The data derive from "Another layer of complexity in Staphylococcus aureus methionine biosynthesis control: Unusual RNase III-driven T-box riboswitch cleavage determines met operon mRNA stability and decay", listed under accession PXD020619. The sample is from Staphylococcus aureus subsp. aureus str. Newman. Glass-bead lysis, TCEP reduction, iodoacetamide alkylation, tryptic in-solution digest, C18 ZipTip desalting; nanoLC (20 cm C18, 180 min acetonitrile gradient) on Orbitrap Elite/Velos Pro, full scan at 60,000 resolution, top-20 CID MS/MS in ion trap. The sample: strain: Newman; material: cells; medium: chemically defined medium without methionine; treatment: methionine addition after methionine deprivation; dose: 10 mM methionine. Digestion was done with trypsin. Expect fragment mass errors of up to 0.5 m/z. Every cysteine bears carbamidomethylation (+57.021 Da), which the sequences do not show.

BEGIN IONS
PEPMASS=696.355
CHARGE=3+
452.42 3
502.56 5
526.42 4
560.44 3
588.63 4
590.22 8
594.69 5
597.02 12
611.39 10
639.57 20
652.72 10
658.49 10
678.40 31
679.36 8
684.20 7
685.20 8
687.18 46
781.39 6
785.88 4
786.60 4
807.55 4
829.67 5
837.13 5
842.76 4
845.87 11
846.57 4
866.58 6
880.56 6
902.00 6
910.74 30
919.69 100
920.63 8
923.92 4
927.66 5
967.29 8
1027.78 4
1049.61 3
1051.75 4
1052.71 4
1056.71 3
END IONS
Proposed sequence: LK[Label:13C(6)15N(2)]FENESVEHFANHEIK[Label:13C(6)15N(2)] (50%); or LK[Label:13C(6)15N(2)]FENESVEHFANHELK[Label:13C(6)15N(2)] (50%)
Neutral mass: 2086.043 Da
Peak identities for the first candidate: 502.56 (y8²⁺), 526.42 (b4), 611.39 (b10²⁺), 781.39 (y13²⁺), 845.87 (y14²⁺ or b14²⁺), 866.58 (y7), 910.74 (b15²⁺ or y15-H2O²⁺), 919.69 (y15²⁺), 967.29 (b16²⁺)